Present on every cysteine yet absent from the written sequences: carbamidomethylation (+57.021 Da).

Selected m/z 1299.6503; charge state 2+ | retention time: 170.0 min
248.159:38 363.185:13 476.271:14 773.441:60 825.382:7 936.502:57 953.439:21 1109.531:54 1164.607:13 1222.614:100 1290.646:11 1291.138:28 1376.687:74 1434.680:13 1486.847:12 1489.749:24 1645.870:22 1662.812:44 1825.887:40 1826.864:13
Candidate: VSGQSTQHQGVLPDIDYPSIIDTK
Probability correct: 90%
Close rivals: n/a
Theoretical neutral mass: 2597.2973 Da; Mass error: -4.3 ppm; Intensity explained: 96%; Protein: Tail-specific protease prc (prc, Q88M55); Residues: 534-557; Taxon: Pseudomonas putida; Observed mass: 2597.286 Da; Stretches of unproven order: V1-H8, G10-V11, P13-D14, I15-D16, P18-I20, T23-K24
What each peak is: 1222.61 = b12; 1376.69 = y12; 773.44 = y7; 936.50 = y8; 1109.53 = b11; 1662.81 = b16; 1825.89 = b17; 248.16 = y2; 1291.14 = p-NH3^2; 1489.75 = y13; 1645.87 = y15; 953.44 = b9; 476.27 = y4; 1434.68 = b14; 363.19 = y3; 1164.61 = y10; 1290.65 = p-H2O^2; 825.38 = b8

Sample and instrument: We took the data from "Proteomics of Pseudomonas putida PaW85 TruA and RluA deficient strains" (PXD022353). Organism of origin: Pseudomonas putida KT2440. Protease used: trypsin. Instrument for these spectra: LTQ Orbitrap XL.